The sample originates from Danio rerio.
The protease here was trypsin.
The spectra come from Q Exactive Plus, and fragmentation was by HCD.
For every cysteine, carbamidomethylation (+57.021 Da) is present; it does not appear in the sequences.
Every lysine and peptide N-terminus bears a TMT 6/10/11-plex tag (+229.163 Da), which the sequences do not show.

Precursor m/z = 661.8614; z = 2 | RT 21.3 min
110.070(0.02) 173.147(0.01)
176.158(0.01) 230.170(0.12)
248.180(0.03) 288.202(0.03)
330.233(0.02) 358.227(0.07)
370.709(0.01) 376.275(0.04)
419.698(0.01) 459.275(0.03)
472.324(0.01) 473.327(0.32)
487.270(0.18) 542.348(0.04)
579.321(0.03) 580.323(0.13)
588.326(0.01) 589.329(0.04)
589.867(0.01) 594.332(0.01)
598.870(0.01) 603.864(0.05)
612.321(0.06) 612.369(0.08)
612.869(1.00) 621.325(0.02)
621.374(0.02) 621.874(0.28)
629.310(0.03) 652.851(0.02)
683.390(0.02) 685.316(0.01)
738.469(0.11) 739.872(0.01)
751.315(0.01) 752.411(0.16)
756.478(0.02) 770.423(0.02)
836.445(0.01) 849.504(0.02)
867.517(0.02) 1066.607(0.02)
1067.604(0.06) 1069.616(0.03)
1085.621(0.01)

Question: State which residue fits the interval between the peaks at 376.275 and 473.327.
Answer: For a gap of 97.052, the match is proline (P), with residue mass 97.053.

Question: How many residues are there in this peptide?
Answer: 7 residues long.

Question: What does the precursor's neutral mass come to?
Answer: The calculation (m/z − 1.00728) × 2 returns 1321.708 Da.

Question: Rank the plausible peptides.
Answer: QEPVS(+79.97)PK
Posterior probability: 99%

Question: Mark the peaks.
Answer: 230.170 [tag ion], 330.233 [a1], 358.227 [b1], 376.275 [y1], 459.275 [a2], 473.327 [y2], 487.270 [b2], 542.348 [y3-H3PO4], 612.869 [precursor-H3PO4++], 652.851 [precursor-H2O++], 683.390 [b4], 738.469 [y5-H3PO4], 752.411 [b5-H3PO4], 836.445 [y5], 867.517 [y6-H3PO4]